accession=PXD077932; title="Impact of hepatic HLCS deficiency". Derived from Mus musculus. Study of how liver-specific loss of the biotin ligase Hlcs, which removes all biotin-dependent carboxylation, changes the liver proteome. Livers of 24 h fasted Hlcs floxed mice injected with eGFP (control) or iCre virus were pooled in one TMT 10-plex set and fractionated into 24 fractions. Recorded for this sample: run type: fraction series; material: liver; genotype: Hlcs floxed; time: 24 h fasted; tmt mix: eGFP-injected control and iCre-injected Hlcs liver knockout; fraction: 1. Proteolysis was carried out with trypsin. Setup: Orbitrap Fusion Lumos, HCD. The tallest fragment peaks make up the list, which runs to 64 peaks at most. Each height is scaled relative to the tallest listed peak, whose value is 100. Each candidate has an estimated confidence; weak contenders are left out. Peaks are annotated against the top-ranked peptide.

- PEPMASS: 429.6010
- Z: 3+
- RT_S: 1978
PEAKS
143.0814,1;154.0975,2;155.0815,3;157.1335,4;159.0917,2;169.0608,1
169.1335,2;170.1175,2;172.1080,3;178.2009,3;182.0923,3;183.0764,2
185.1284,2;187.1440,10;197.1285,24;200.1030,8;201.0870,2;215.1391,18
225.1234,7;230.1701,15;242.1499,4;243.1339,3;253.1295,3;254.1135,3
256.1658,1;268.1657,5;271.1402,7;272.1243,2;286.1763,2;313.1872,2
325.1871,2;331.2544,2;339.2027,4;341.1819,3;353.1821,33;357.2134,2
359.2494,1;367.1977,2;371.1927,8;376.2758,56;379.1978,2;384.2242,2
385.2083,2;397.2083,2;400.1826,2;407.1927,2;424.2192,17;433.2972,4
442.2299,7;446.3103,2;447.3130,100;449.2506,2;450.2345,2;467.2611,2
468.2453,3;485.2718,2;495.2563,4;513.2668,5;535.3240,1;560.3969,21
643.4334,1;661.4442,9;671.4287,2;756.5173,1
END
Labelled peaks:
y2	447.31
y1	376.28
b3-H2O	353.18
y3	560.40
a2	215.14
b4-H2O	424.22
cleaved tag	230.17
y4	661.44
int QA	200.10
b3	371.19
b2-H2O	225.12
int QAA	271.14
b4	442.23
b5	513.27
int ALT-H2O	268.17
b5-H2O	495.26
int IQ	242.15
int AL-CO	157.13
b2	243.13
int QA-CO	172.11
int IQA	313.19
int ALT	286.18
int AALT	357.21
a5	485.27
int AL	185.13
int IQAA	384.22
int AAL	256.17
y4-H2O	643.43
y5-H2O	756.52
int AA	143.08
y1-NH3	359.25
Best match: EIQAALTLAK[+229.1629], 99%
Mods: a TMT 6/10/11-plex tag on K10
Elemental formula: C55[13C]4H104N13[15N]O17
Mass error: +0.3 ppm
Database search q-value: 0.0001
Taxon: Mus musculus
Precursor neutral mass: 1285.781 Da
Residues the ladder does not order: E1-I2